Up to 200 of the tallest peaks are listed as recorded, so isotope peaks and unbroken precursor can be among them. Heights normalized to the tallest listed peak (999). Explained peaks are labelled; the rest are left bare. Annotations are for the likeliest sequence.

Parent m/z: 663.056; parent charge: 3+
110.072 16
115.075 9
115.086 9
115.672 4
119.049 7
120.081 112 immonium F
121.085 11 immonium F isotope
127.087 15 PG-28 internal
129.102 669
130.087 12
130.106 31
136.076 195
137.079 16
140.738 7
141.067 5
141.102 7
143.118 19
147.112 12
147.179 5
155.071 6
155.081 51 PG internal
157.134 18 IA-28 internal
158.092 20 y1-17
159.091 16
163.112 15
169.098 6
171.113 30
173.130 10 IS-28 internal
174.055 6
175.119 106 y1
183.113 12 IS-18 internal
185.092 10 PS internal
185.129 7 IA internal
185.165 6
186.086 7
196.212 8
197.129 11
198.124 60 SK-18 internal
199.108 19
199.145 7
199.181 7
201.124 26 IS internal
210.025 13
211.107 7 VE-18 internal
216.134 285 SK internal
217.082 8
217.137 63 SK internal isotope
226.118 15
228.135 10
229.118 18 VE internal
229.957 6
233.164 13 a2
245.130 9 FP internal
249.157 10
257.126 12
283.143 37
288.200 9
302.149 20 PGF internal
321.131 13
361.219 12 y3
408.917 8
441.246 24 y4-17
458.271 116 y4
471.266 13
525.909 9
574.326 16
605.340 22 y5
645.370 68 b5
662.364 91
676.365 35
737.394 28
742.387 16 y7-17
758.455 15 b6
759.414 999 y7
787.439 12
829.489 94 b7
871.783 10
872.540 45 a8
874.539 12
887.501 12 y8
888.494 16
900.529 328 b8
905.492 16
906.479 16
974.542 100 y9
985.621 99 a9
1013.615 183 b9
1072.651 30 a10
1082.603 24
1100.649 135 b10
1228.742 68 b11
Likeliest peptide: IFRVEIAAISKPGFPSVR
Chance of being right: 99%
Elemental formula: C93H151N25O23
Calculated mass: 1986.1415 Da
Intensity explained: 67%
Bond coverage: 11 of 17
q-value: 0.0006
Residues whose order the peaks leave open: I1-E5, P12-G13, S16-V17

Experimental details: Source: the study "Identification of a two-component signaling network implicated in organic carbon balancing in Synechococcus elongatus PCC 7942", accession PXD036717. The origin of the sample is Synechococcus elongatus PCC 7942 = FACHB-805. Recorded for this sample: strain: PCC 7942; material: cells; genotype: sucrose export strain (CscB-SPS); extract: streptavidin-enriched biotinylated proteins; comparison: RpaA-APEX2 bait versus parent strain without fusion. enzyme=trypsin. Analysis was carried out on Q Exactive. Note that fragments of known charge are reported as if singly charged.